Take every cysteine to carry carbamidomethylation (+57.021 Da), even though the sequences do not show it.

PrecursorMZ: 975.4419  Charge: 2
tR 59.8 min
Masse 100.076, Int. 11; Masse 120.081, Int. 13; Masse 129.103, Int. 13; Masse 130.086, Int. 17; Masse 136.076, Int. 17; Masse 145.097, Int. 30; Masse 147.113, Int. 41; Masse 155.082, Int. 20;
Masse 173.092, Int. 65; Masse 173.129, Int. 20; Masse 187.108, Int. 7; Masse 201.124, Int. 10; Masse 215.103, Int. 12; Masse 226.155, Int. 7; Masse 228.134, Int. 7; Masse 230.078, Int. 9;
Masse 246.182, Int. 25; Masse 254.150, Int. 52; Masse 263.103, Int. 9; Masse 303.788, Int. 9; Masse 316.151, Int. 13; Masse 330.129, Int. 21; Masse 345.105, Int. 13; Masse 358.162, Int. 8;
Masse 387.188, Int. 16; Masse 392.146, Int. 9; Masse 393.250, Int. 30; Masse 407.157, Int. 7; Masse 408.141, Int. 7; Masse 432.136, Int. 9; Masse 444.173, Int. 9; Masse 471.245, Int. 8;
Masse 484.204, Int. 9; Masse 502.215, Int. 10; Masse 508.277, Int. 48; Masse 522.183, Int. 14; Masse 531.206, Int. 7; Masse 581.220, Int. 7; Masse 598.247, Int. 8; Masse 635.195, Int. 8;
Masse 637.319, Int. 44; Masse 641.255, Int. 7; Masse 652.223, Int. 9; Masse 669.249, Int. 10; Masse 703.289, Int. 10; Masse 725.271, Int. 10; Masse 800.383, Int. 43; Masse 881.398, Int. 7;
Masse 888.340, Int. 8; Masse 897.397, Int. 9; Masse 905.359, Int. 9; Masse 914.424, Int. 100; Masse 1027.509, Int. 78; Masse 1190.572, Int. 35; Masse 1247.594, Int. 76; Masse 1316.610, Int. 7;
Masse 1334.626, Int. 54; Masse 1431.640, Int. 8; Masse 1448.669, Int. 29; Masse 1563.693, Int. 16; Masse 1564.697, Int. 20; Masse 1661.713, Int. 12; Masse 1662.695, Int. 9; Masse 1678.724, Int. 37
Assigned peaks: 147.113 (y1 +K), 246.182 (y2 +V), 393.250 (y3 +F), 508.277 (y4 +D), 637.319 (y5 +E), 800.383 (y6 +Y), 914.424 (y7 +N), 1027.509 (y8 +I), 1190.572 (y9 +Y), 1247.594 (y10 +G), 1334.626 (y11 +S), 1448.669 (y12 +N), 1563.693 (y13 +D), 1678.724 (y14 +D), 173.092 (b2 +AT), 387.188 (b4 +VD), 502.215 (b5 +D), 703.289 (b7 +NS), 129.103 (y1-H2O), 130.086 (y1-NH3), 897.397 (y7-NH3), 1316.610 (y11-H2O), 1431.640 (y12-NH3), 155.082 (b2-H2O), 254.150 (b3-H2O), 484.204 (b5-H2O), 598.247 (b6-H2O), 905.359 (b9-H2O), 145.097 (a2), 173.129 (TV-CO internal), 187.108 (VD-CO internal), 201.124 (TV internal), 215.103 (VD internal), 228.134 (IN internal), 230.078 (DN internal), 263.103 (DF internal), 316.151 (TVD internal), 330.129 (VDD internal), 345.105 (DDN internal), 392.146 (EDF internal), 407.157 (NYE internal), 408.141 (YED internal), 432.136 (DDNS internal), 444.173 (VDDN internal), 522.183 (NYED internal), 120.081 (imm F), 136.076 (imm Y), 1564.697 (y13 iso1)
Shortlist:
1. ATVDDNSGYINYEDFVK, very strong
Modifications: none | Chemical formula: C86H124N20O32 | Error: +0.1 ppm | Backbone bonds with an ion: 15 of 16 | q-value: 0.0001 | Neutral mass: 1948.869 Da | Peptide ends: one end was not made by the enzyme | Residues whose order the peaks leave open: A1-T2

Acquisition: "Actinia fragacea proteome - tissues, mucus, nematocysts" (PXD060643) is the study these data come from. The sample was obtained from Actinia fragacea. Experimental condition: extract: SDT buffer protein extract, trypsin digest. Digestion: trypsin. Setup: Q Exactive HF, HCD.